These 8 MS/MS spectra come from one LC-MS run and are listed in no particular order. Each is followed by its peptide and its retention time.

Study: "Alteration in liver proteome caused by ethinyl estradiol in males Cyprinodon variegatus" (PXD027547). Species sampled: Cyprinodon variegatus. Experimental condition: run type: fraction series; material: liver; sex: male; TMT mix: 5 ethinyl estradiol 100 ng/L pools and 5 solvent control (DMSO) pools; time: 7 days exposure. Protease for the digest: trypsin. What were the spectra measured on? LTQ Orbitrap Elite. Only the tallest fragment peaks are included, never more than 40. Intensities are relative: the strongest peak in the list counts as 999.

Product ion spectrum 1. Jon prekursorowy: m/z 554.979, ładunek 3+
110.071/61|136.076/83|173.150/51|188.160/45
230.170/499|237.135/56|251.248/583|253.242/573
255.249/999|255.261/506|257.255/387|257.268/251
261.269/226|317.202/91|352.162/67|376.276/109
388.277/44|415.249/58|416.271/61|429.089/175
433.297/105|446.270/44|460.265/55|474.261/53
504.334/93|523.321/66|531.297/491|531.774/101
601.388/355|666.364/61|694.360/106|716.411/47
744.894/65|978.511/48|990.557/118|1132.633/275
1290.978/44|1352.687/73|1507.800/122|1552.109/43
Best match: [TMT6plex]-SVDYPRDPAGK[TMT6plex] (high, 99%)
Interpreted peaks:
230.170	cleaved tag
531.297	b3
601.388	y4
1132.633	y8
376.276	y1
694.360	b4
433.297	y2
531.774	b7++
504.334	y3
317.202	b1
136.076	Y immonium
666.364	a4
416.271	b2
474.261	b6++
716.411	y5
388.277	a2
Retention time: 72.1 min

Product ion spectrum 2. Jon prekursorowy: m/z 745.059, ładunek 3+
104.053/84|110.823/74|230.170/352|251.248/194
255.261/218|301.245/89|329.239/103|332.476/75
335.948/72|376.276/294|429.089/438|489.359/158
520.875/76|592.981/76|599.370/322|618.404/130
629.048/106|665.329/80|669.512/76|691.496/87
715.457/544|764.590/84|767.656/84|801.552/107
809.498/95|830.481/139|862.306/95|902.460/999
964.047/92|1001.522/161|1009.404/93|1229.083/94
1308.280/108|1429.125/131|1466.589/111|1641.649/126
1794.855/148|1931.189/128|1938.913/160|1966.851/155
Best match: [TMT6plex]-VVGNMGDVMEAADPEIK[TMT6plex] (high, 99%)
Interpreted peaks:
902.460	b7
715.457	y4
230.170	cleaved tag
599.370	b4
376.276	y1
1001.522	b8
489.359	y2
830.481	y5
618.404	y3
329.239	b1
301.245	a1
104.053	M immonium
Retention time: 145.0 min

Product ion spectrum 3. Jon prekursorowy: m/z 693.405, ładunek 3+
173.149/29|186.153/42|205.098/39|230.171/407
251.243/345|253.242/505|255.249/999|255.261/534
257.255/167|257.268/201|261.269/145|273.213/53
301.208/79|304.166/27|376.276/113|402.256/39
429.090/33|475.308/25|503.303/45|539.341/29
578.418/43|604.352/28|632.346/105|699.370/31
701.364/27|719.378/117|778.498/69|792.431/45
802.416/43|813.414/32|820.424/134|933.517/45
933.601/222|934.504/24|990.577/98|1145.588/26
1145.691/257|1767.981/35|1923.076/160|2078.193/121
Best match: [TMT6plex]-ATTESTLPDAEK[TMT6plex]K[TMT6plex] (high, 99%)
Interpreted peaks:
230.171	cleaved tag
1145.691	y6
820.424	b6
2078.193	precursor
719.378	b5
376.276	y1
632.346	b4
301.208	b1
273.213	a1
933.517	b7
792.431	a6
503.303	b3
802.416	b6-H2O
402.256	b2
604.352	a4
701.364	b5-H2O
1145.588	b9
475.308	a3
Retention time: 75.1 min

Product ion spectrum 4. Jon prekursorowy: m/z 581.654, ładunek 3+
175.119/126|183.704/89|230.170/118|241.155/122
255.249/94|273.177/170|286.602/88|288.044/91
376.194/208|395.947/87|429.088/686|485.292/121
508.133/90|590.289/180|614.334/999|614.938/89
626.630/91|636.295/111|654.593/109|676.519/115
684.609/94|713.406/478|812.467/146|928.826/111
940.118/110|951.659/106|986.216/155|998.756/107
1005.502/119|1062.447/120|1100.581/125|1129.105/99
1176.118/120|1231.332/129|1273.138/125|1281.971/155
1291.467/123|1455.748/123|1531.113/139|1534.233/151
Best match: [TMT6plex]-SPAEVVELVVDNSR (high, 99%)
Interpreted peaks:
614.334	b4
713.406	b5
376.194	y3
590.289	y5
812.467	b6
175.119	y1
485.292	b3
230.170	cleaved tag
Retention time: 161.2 min

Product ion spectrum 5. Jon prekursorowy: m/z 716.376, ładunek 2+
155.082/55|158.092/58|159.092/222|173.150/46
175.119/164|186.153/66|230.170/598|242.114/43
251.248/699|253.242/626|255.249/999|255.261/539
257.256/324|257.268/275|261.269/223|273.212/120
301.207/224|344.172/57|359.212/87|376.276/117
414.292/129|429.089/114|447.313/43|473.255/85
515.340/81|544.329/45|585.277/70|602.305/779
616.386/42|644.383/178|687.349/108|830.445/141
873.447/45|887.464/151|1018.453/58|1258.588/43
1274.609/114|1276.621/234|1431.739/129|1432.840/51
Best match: [TMT6plex]-ALTEADGPSWR (high, 99%)
Interpreted peaks:
602.305	y5
230.170	cleaved tag
301.207	b1
159.092	W immonium
644.383	b4
175.119	y1
887.464	b7
830.445	b6
414.292	b2
1431.739	precursor
273.212	a1
515.340	b3
585.277	y5-NH3
1018.453	y9
158.092	y1-NH3
344.172	y2-NH3
242.114	int. GPS
616.386	a4
Retention time: 95.6 min

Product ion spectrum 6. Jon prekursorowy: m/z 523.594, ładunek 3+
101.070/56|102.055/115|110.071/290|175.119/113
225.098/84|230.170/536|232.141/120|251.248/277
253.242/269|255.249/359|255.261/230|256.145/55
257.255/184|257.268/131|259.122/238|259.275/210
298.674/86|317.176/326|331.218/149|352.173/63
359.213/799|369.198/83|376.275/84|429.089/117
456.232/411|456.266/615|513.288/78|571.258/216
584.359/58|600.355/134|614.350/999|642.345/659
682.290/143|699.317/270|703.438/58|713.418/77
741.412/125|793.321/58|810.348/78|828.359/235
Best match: [TMT6plex]-EPWVEQDSHGR (high, 99%)
Interpreted peaks:
614.350	a3
359.213	b1
642.345	b3
456.266	b2
230.170	cleaved tag
456.232	y4
110.071	H immonium
699.317	y6
828.359	y7
571.258	y5
331.218	a1
682.290	y6-NH3
741.412	b4
232.141	y2
102.055	E immonium
175.119	y1
225.098	int. SH
369.198	y3
810.348	y7-H2O
713.418	a4
352.173	y3-NH3
101.070	Q immonium
Retention time: 64.0 min

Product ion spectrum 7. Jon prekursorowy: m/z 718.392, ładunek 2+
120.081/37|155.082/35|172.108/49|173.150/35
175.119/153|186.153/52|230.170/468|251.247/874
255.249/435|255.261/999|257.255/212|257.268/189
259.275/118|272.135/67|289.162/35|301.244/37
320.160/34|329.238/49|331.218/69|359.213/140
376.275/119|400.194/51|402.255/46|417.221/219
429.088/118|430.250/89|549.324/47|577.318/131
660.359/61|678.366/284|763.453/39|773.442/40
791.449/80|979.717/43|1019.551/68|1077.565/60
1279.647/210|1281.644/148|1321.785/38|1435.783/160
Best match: [TMT6plex]-EAFTIIDQNR (high, 99%)
Interpreted peaks:
230.170	cleaved tag
678.366	b4
417.221	y3
175.119	y1
359.213	b1
577.318	b3
430.250	b2
791.449	b5
331.218	a1
272.135	y2-NH3
660.359	b4-H2O
1077.565	y9
400.194	y3-NH3
549.324	a3
402.255	a2
773.442	b5-H2O
763.453	a5
120.081	F immonium
289.162	y2
320.160	int. AFT
Retention time: 109.3 min

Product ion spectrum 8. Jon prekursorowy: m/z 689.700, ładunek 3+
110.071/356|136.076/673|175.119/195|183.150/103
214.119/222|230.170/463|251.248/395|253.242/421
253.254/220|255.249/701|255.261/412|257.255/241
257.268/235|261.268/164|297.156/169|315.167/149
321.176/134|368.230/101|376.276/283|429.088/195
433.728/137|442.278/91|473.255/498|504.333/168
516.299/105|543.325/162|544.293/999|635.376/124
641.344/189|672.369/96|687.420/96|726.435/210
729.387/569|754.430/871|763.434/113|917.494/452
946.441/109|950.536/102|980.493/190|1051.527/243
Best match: [TMT6plex]-NEAPLYVANHGETGPIR (high, 99%)
Interpreted peaks:
544.293	b3
754.430	b5
136.076	Y immonium
729.387	y7
473.255	b2
230.170	cleaved tag
917.494	b6
110.071	H immonium
1051.527	y10
726.435	a5
175.119	y1
980.493	y9
641.344	b4
543.325	y5
433.728	y8++
516.299	a3
368.230	y3-NH3
672.369	y6
442.278	y4
Retention time: 83.1 min